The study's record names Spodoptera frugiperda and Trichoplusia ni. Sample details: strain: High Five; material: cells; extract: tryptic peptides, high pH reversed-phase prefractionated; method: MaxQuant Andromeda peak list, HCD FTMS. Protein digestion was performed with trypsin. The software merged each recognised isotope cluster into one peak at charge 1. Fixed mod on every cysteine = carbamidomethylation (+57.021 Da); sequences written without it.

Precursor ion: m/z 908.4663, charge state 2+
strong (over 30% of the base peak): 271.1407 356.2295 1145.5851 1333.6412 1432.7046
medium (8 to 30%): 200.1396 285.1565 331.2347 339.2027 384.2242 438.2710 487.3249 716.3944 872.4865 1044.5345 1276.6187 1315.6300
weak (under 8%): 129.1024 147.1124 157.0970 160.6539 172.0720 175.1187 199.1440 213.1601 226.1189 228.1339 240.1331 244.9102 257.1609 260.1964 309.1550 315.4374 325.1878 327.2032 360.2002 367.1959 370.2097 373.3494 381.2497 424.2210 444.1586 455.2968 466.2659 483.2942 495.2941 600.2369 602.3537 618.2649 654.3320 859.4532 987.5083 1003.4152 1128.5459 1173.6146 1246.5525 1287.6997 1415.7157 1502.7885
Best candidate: VGNIVGMTGDGVNDGVALK
Match confidence: almost certain
Modified residues: none; Bond coverage: 15 of 18; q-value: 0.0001
Annotated peaks:
147.1124 → y1+
260.1964 → y2+
331.2347 → y3+
487.3249 → y5+
602.3537 → y6+
716.3944 → y7+
872.4865 → y9+
987.5083 → y10+
1044.5345 → y11+
1145.5851 → y12+
1276.6187 → y13+
1333.6412 → y14+
1432.7046 → y15+
157.0970 → b2+
271.1407 → b3+
384.2242 → b4+
483.2942 → b5+
1128.5459 → y12-NH3+
1315.6300 → y14-H2O+
367.1959 → b4-NH3+
466.2659 → b5-NH3+
654.3320 → b7-NH3+
129.1024 → a2+
356.2295 → a4+
455.2968 → a5+
172.0720 → GN internal
200.1396 → NI-CO internal
213.1601 → IV internal
228.1339 → NI internal
285.1565 → GNI internal
327.2032 → NIV internal